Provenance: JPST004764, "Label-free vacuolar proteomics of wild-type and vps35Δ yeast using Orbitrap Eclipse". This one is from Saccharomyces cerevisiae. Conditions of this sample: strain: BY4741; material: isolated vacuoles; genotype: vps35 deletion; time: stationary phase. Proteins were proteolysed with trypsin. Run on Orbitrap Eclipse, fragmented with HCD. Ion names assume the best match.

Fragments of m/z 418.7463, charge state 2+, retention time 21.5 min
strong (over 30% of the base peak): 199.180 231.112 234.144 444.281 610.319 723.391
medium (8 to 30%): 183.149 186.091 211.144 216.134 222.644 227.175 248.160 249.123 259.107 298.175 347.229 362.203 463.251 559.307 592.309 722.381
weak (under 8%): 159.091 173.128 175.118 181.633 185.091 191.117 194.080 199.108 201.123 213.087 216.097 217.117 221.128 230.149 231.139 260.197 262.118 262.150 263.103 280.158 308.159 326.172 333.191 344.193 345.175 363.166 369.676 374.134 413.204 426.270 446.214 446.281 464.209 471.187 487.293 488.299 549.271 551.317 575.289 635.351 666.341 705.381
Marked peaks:
m/z 248.160: y2
m/z 362.203: y3
m/z 463.251: y4
m/z 610.319: y5
m/z 227.175: b2
m/z 230.149: y2-H2O
m/z 344.193: y3-H2O
m/z 345.175: y3-NH3
m/z 592.309: y5-H2O
m/z 199.180: a2
m/z 363.166: int(FTN)
Call: ILFTNTK
Conf.: confident, 99%
Molecular formula: C39H65N9O11 | Matched intensity: 25% | Protein: Uncharacterized membrane protein YCR061W (YCR061W, P25639) | Protein's organism: Saccharomyces cerevisiae | Measured neutral mass: 835.478 Da